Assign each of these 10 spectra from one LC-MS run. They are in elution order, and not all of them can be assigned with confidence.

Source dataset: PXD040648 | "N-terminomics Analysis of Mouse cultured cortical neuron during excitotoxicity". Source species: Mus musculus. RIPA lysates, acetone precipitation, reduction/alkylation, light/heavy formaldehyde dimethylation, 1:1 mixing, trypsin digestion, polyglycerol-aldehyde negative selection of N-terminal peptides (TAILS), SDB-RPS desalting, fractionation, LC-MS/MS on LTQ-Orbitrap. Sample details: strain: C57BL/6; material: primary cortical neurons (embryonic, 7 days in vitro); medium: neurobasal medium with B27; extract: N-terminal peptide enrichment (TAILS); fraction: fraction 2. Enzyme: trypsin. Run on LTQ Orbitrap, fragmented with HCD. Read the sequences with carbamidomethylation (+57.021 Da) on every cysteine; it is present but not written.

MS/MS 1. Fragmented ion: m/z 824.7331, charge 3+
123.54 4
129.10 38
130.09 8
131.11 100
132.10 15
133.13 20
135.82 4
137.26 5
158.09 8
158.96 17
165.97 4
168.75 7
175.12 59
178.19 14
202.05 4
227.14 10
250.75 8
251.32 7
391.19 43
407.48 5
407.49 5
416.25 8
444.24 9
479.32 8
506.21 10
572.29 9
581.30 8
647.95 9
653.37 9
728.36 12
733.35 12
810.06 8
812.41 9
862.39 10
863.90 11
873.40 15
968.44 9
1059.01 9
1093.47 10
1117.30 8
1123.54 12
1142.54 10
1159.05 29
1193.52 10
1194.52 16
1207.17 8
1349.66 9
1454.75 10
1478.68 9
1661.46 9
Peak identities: a1 at 129.10 | y1-NH3 at 158.09 | y1 at 175.12 | y3 at 391.19 | AESK[+28.0313] internal at 444.24 | y4 at 506.21 | y6 at 733.35 | y7 at 862.39 | y14-H2O++ at 863.90 | b9 at 1123.54 | y10 at 1193.52 | y11 at 1349.66 | y12 at 1478.68
Peptide: [+28.0313]-QAESK[+28.0313]QHEEK[+28.0313]TTEEVQDTDR - 0.40

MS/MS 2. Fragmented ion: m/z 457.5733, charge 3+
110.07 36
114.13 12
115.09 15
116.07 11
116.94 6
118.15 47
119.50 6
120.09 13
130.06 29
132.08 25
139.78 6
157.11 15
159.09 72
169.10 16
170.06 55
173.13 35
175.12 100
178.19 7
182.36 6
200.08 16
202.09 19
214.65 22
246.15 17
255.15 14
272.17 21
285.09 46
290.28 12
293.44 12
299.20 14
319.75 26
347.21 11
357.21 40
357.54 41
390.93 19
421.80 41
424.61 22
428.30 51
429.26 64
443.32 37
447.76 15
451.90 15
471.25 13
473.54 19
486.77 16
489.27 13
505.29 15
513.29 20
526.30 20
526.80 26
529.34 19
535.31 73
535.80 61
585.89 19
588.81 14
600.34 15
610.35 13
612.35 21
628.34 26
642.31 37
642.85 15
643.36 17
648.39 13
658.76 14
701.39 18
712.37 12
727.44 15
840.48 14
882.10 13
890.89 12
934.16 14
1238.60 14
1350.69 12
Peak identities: y1-H2O at 157.11 | imm. W at 159.09 | y1 at 175.12 | y3++ at 214.65 | y2-NH3 at 255.15 | y2 at 272.17 | y9+++ at 357.21 | y9+++ M+1 at 357.54 | y3 at 428.30 | y7++ at 429.26 | parent-NH3+++ at 451.90 | y8++ at 486.77 | y4-NH3 at 526.30 | y9-NH3++ at 526.80 | y9++ at 535.31 | y5 at 600.34 | PDK[+28.0313]TGD internal at 642.31 | y6 at 701.39 | y7-NH3 at 840.48
Peptide: WDPDK[+28.0313]TGDK[+28.0313]PR - 0.90
Precursor mass error: -0.7 ppm
Protein match: Succinate dehydrogenase [ubiquinone] iron-sulfur subunit, mitochondrial (Sdhb, Q9CQA3)

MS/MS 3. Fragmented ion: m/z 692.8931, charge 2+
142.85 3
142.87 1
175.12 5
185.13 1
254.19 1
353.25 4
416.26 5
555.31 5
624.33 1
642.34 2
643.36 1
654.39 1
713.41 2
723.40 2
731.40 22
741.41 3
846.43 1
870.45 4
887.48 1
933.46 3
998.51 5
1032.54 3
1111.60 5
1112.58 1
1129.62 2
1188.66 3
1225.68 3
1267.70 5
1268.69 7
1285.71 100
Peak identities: y1 at 175.12 | PK[+28.0313] internal at 254.19 | b3 at 353.25 | y3 at 416.26 | PK[+28.0313]VSD internal at 555.31 | PK[+28.0313]VSDS internal at 642.34 | y11++ at 643.36 | b6 at 654.39 | b7-H2O at 723.40 | y6 at 731.40 | b7 at 741.41 | y7 at 846.43 | y8 at 933.46 | y9 at 1032.54 | y10 at 1188.66 | y11-H2O at 1267.70 | y11-NH3 at 1268.69 | y11 at 1285.71
Peptide: [+28.0313]-APK[+28.0313]VSDSVEQLR - 0.90
Precursor mass error: -0.4 ppm
Protein match: Mitochondrial import receptor subunit TOM34 (Tomm34, Q9CYG7)

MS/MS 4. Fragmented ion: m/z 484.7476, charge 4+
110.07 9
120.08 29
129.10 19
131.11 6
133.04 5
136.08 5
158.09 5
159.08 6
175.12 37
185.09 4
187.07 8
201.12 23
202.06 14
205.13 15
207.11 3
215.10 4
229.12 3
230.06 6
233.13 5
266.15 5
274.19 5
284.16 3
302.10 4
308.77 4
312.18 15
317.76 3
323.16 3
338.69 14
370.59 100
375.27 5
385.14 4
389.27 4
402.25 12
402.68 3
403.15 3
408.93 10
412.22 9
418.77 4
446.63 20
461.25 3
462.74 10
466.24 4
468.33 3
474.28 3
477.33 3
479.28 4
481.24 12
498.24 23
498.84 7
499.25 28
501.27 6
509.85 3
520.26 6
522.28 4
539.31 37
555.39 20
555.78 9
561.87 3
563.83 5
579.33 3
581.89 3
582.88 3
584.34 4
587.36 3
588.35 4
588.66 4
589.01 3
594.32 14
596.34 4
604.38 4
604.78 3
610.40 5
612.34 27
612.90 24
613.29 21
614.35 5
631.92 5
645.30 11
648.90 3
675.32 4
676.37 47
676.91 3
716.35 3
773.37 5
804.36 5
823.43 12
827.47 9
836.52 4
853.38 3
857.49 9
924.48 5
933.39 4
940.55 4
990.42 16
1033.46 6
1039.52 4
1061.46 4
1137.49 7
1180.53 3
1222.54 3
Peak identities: imm. H at 110.07 | imm. F at 120.08 | a1 at 129.10 | y1-NH3 at 158.09 | GT internal at 159.08 | y1 at 175.12 | DA internal at 187.07 | SL internal at 201.12 | VD internal at 215.10 | y2 at 274.19 | DAD internal at 302.10 | y5++ at 338.69 | y3 at 402.25 | DADT internal at 403.15 | b4 at 412.22 | y7++ at 462.74 | b5-H2O at 481.24 | b5 at 499.25 | y8++ at 520.26 | y4-NH3 at 522.28 | y4 at 539.31 | y9++ at 555.78 | a6 at 584.34 | b6-H2O at 594.32 | b6 at 612.34 | y10++ at 613.29 | y5 at 676.37 | y6 at 823.43 | y7 at 924.48 | y8 at 1039.52
Peptide: [+28.0313]-QPGTSLVDADTFHHQVR - 0.90
Precursor mass error: +0.7 ppm
Protein match: Emerin (Emd, O08579)

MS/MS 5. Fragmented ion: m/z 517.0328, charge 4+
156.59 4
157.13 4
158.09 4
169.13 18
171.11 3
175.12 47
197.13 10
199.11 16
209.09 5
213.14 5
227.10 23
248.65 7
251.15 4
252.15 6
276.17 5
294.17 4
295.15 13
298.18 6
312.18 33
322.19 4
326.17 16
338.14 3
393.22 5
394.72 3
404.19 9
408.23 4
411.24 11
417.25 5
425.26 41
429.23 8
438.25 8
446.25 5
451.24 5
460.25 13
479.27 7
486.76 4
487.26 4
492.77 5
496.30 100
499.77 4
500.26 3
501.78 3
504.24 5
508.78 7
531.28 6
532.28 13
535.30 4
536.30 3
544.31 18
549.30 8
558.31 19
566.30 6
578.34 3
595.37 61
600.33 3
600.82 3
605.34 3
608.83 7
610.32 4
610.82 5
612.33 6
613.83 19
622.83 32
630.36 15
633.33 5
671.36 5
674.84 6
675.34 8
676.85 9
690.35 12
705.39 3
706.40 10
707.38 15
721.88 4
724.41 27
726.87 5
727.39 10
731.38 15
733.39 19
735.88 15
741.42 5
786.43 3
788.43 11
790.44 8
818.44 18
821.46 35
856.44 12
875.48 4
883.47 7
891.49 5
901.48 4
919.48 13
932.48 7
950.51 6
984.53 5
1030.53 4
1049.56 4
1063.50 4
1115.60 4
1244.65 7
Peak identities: none made
Peptide: unidentified

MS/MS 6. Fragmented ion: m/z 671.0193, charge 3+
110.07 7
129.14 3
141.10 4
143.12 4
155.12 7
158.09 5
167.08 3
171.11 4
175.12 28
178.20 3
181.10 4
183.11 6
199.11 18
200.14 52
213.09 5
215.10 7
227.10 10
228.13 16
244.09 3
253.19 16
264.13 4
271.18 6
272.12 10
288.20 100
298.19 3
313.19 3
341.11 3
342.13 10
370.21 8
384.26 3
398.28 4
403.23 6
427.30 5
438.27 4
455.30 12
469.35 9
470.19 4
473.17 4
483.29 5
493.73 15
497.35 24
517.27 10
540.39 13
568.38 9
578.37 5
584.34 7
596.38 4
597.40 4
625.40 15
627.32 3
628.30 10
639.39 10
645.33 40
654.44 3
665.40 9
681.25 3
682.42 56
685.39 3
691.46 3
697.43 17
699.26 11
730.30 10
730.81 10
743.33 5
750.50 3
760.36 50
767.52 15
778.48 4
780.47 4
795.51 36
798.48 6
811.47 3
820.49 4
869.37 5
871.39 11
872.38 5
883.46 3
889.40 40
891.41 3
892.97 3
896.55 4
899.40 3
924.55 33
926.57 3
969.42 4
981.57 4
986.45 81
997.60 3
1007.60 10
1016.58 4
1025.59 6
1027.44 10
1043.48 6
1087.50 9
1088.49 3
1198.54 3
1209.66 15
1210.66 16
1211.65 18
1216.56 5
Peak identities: GI-CO internal at 143.12 | y1-NH3 at 158.09 | GI internal at 171.11 | y1 at 175.12 | TP-H2O internal at 181.10 | TP internal at 199.11 | a2 at 200.14 | PE internal at 227.10 | b2 at 228.13 | DQ internal at 244.09 | y2-NH3 at 271.18 | y2 at 288.20 | PED internal at 342.13 | LK[+28.0313]Q internal at 398.28 | y3 at 403.23 | LK[+28.0313]QG internal at 455.30 | a4 at 469.35 | PEDQ internal at 470.19 | DQND internal at 473.17 | y8++ at 493.73 | b4 at 497.35 | y4 at 517.27 | a5 at 597.40 | b5 at 625.40 | y5-H2O at 627.32 | y5-NH3 at 628.30 | y5 at 645.33 | b6-NH3 at 665.40 | b6 at 682.42 | PEDQND internal at 699.26 | y6-NH3 at 743.33 | y6 at 760.36 | a7 at 767.52 | b7-NH3 at 778.48 | b7 at 795.51 | y7-H2O at 871.39 | y7-NH3 at 872.38 | y15-H2O++ at 883.46 | y7 at 889.40 | a8 at 896.55 | b8 at 924.55 | y8-NH3 at 969.42 | y8 at 986.45 | a9 at 997.60 | b9-H2O at 1007.60 | b9 at 1025.59 | y9 at 1087.50 | y10-H2O at 1198.54
Peptide: NILK[+28.0313]QGIETPEDQNDLR - 0.85
Precursor mass error: -1.0 ppm
Protein match: Splicing factor 1 (Sf1, Q64213)

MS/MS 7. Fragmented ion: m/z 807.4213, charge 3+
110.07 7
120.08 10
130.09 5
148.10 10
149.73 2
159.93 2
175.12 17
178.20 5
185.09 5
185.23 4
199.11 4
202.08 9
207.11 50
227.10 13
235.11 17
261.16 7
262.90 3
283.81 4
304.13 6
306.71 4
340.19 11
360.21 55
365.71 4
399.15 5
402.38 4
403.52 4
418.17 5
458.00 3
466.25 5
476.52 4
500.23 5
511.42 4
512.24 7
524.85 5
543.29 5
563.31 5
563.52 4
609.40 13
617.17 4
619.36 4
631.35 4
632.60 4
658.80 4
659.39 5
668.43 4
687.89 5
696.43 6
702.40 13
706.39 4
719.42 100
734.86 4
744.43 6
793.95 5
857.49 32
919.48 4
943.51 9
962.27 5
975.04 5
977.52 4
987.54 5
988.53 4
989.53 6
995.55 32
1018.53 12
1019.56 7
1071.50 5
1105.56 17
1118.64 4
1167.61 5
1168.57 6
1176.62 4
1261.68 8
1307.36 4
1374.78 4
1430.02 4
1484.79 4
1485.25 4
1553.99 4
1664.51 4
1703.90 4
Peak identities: imm. F at 120.08 | y1 at 175.12 | SP internal at 185.09 | PE-CO internal at 199.11 | SN internal at 202.08 | a2 at 207.11 | PE internal at 227.10 | b2 at 235.11 | b3-H2O at 304.13 | PEI internal at 340.19 | y5++ at 360.21 | b4-H2O at 418.17 | y3 at 466.25 | PEIIK[+28.0313] internal at 609.40 | y10++ at 631.35 | y11++ at 687.89 | PEIIK[+28.0313]S internal at 696.43 | y5-NH3 at 702.40 | y5 at 719.42 | y12++ at 744.43 | y14++ at 857.49 | y16++ at 943.51 | y8 at 1018.53 | y9 at 1105.56 | y10 at 1261.68 | y11 at 1374.78
Peptide: SFSNVGDPEIIK[+28.0313]SPSDPK[+28.0313]QYR - 0.90
Precursor mass error: +1.5 ppm
Protein match: Nardilysin (Nrdc, Q8BHG1)

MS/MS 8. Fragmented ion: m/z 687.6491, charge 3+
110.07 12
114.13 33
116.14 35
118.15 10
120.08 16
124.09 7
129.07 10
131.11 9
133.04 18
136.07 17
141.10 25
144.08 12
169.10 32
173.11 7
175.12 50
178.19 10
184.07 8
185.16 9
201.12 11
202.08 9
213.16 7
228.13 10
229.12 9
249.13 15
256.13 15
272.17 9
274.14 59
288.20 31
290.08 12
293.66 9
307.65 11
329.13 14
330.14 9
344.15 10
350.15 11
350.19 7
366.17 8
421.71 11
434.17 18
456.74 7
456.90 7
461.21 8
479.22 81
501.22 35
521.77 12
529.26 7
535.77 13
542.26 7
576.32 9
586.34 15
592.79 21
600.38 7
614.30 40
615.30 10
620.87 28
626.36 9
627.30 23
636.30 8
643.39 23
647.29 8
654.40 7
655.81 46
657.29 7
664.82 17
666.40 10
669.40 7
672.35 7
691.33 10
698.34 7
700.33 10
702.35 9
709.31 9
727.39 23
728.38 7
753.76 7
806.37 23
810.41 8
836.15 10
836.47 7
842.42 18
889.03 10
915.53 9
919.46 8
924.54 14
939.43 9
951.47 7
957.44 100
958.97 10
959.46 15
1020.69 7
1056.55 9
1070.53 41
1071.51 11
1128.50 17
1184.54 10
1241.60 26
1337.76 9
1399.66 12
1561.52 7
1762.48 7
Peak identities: none made
Peptide: no confident match

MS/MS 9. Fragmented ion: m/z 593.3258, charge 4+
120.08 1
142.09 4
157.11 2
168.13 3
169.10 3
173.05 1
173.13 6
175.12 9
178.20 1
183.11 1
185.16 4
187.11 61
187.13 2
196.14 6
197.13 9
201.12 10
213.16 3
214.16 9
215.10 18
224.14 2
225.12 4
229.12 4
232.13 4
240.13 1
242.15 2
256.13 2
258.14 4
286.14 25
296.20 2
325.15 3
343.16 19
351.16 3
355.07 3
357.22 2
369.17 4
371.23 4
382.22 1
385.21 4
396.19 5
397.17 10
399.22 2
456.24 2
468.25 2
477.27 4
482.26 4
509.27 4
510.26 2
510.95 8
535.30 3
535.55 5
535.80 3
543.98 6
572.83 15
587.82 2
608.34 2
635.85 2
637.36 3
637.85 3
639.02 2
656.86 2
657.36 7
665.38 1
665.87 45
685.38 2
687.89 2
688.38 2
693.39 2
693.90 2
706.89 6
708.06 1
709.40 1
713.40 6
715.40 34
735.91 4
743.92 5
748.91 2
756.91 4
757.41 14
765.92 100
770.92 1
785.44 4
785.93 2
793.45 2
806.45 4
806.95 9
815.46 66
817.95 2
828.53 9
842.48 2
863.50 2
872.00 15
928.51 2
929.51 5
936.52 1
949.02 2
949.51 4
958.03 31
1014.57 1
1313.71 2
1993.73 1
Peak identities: y1-H2O at 157.11 | GD internal at 173.05 | VT-CO internal at 173.13 | y1 at 175.12 | VT-H2O internal at 183.11 | IV-CO internal at 185.16 | a2 at 187.11 | VT internal at 201.12 | IV internal at 213.16 | QI-CO internal at 214.16 | b2 at 215.10 | DI internal at 229.12 | TVG-H2O internal at 240.13 | QI internal at 242.15 | TVG internal at 258.14 | IGD internal at 286.14 | b3-H2O at 325.15 | b3 at 343.16 | VTVG internal at 357.22 | y9+++ at 382.22 | GDIV internal at 385.21 | IGDI internal at 399.22 | b4 at 456.24 | y12+++ at 477.27 | y13+++ at 510.95 | y14+++ at 543.98 | y9++ at 572.83 | y10++ at 637.36 | y10++ M+1 at 637.85 | y17+++ at 639.02 | y11-H2O++ at 656.86 | y11-NH3++ at 657.36 | y11++ at 665.87 | y12-NH3++ at 706.89 | y12++ at 715.40 | y13-H2O++ at 756.91 | y13-NH3++ at 757.41 | y13++ at 765.92 | y14-H2O++ at 806.45 | y14-NH3++ at 806.95 | y14++ at 815.46 | y7 at 828.53 | y15-NH3++ at 863.50 | y15++ at 872.00 | y16++ at 929.51 | y17-H2O++ at 949.02 | y17-NH3++ at 949.51 | y17++ at 958.03 | y18++ at 1014.57 | y11-NH3 at 1313.71
Peptide: DVQIGDIVTVGECRPLSK[+28.0313]TVR - 0.80

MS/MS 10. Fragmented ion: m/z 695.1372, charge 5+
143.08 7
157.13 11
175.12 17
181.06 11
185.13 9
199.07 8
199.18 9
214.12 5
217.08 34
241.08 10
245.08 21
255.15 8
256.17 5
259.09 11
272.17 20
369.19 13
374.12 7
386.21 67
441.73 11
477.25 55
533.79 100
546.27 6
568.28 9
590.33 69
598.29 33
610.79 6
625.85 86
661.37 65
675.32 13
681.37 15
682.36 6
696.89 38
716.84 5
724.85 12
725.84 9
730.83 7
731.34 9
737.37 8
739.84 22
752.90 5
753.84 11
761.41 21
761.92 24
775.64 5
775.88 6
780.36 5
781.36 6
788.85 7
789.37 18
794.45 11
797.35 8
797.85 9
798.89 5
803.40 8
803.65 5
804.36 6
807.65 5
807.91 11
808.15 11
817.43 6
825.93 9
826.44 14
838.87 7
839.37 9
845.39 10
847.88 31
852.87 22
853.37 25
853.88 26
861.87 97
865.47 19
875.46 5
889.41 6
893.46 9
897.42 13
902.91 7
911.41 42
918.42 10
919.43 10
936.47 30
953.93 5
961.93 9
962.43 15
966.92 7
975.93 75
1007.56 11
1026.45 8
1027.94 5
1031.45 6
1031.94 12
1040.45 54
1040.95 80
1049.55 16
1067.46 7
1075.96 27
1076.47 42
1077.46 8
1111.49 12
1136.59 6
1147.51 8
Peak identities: AA internal at 143.08 | AI-CO internal at 157.13 | y1 at 175.12 | AI internal at 185.13 | AAA internal at 214.12 | a2 at 217.08 | EE-H2O internal at 241.08 | b2 at 245.08 | y2-NH3 at 255.15 | AAI internal at 256.17 | EE internal at 259.09 | y2 at 272.17 | y3-NH3 at 369.19 | b3 at 374.12 | y3 at 386.21 | y7++ at 441.73 | y8++ at 477.25 | y9++ at 533.79 | y10++ at 590.33 | y5 at 598.29 | y11++ at 625.85 | y12++ at 661.37 | y13++ at 696.89 | y6-NH3 at 737.37 | y14-NH3++ at 752.90 | b12++ at 753.84 | y14++ at 761.41 | y14++ M+1 at 761.92 | b13++ at 797.35 | b13++ M+1 at 797.85 | y15++ at 825.93 | b14-H2O++ at 852.87 | b14-H2O++ M+1 at 853.37 | b14++ at 861.87 | b15++ at 911.41 | y8-NH3 at 936.47 | b16-H2O++ at 966.92 | b16++ at 975.93 | b17-H2O++ at 1031.45 | b17-NH3++ at 1031.94 | b17++ at 1040.45 | b17++ M+1 at 1040.95 | y9-NH3 at 1049.55 | b18-NH3++ at 1067.46 | b18++ at 1075.96 | b18++ M+1 at 1076.47 | b19++ at 1111.49
Peptide: DEEEESQMK[+28.0313]K[+28.0313]SESEVEEAAAIIAQRPDNPR - 0.80